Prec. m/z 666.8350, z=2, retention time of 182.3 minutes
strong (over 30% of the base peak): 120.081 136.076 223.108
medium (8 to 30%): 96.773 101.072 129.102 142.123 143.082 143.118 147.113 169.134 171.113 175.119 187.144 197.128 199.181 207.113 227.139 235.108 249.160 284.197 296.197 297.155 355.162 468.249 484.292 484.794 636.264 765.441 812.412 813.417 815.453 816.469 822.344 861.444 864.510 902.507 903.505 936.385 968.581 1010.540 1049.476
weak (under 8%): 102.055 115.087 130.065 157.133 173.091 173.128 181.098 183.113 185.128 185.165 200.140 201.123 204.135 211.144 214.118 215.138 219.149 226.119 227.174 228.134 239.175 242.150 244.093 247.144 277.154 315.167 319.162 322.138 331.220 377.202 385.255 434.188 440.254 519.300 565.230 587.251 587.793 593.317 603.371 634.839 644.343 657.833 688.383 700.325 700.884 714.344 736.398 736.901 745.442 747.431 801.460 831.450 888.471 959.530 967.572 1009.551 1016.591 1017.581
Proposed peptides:
1. VALLNWAMDN[Deamidated]GK (highly likely, 90%)
Modified residues: deamidation on N10 | Formula: C59H93N15O18S | Theoretical neutral mass: 1331.6544 Da | Precursor error: +0.8 ppm | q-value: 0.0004 | Observed mass: 1331.655 Da
Peak annotations: y1-H2O at 129.102; a2 at 143.118; y1 at 147.113; b2 at 171.113; y2 at 204.135; b3 at 284.197; y3 at 319.162; y4 at 434.188; y5 at 565.230; y6 at 636.264; parent-H2O²⁺ at 657.833; y7 at 822.344; y8 at 936.385; y9 at 1049.476

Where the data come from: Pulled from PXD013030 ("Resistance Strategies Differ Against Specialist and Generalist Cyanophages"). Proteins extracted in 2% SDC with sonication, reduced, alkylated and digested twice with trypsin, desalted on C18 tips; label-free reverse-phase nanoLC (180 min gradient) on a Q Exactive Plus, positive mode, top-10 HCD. Experimental condition: organism: Synechococcus; treatment: cyanophage infection. The peptides come from proteins digested with trypsin. The data were collected using HCD fragmentation.